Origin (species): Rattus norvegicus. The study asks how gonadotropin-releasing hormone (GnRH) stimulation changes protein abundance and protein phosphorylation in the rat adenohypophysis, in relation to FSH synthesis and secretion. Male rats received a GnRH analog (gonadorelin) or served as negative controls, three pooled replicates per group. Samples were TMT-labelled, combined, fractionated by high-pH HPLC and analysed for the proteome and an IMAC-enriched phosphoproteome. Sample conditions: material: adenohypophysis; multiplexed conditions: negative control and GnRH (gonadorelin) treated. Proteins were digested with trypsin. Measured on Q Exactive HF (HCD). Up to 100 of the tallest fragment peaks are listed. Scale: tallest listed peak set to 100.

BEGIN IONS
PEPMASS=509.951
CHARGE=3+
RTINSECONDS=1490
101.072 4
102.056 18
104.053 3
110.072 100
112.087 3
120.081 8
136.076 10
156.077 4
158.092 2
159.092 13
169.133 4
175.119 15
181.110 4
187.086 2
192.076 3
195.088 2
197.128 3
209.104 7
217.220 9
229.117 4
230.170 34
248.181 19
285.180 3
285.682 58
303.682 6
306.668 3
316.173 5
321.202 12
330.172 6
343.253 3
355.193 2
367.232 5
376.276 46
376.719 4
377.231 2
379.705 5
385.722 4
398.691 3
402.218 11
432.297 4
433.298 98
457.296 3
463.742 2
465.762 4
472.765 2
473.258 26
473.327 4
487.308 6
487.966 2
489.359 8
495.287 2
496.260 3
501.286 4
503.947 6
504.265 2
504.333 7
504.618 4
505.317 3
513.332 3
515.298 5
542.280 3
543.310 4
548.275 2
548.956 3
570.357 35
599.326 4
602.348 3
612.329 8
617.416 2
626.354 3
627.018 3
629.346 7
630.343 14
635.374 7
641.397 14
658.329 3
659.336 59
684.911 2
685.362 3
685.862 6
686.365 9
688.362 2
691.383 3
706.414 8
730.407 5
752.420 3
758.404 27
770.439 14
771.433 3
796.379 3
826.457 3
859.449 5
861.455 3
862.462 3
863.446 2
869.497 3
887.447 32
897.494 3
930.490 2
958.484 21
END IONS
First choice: [TMT6plex]-GDAWVEAHGK[TMT6plex] - very high
PTMs: a TMT 6/10/11-plex tag on the N-terminus and a TMT 6/10/11-plex tag on K10
Chemical formula: C63[13C]8H108N16[15N]2O19
Monoisotopic mass: 1526.8247 Da
Protein match: Stress-70 protein, mitochondrial (Hspa9, P48721)
Position in protein: 150-159
Species: Rattus norvegicus
Cleavage: one end was not made by the enzyme
Ion assignments:
* 376.276 = y1
* 433.298 = y2
* 570.357 = y3
* 285.682 = y3++
* 641.397 = y4
* 321.202 = y4++
* 770.439 = y5
* 385.722 = y5++
* 402.218 = b2
* 473.258 = b3
* 659.336 = b4
* 758.404 = b5
* 887.447 = b6
* 958.484 = b7
* 548.275 = b8++
* 752.420 = y5-H2O
* 376.719 = y5-H2O++
* 612.329 = y9-H2O++
* 730.407 = a5
* 859.449 = a6
* 930.490 = a7
* 503.947 = precursor-H2O+++
* 181.110 = int(AH-CO)
* 195.088 = int(HG)
* 209.104 = int(AH)
* 229.117 = int(VE)
* 102.056 = immonium E
* 110.072 = immonium H
* 159.092 = immonium W
* 230.170 = tag ion